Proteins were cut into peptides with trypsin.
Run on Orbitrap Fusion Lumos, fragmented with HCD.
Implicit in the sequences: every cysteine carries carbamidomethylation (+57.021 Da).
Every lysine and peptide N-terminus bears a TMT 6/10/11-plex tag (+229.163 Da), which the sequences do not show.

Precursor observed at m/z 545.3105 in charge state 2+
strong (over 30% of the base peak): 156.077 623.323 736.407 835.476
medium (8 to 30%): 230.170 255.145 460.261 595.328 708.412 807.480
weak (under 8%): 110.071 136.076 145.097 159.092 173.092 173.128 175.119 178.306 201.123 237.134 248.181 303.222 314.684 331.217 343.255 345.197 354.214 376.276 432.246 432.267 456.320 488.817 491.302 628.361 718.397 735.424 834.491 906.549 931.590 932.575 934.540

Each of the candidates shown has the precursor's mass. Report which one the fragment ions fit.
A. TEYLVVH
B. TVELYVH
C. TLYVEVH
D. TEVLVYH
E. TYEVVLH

TEYLVVH (A).

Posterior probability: 99%
Marked peaks: 110.071 immonium H, 136.076 immonium Y, 156.077 y1, 230.170 intact tag, 237.134 y2-H2O, 255.145 y2, 303.222 a1, 331.217 b1, 354.214 y3, 432.267 a2, 460.261 b2, 595.328 a3, 623.323 b3, 708.412 a4, 718.397 b4-H2O, 736.407 b4, 807.480 a5, 835.476 b5, 906.549 a6, 934.540 b6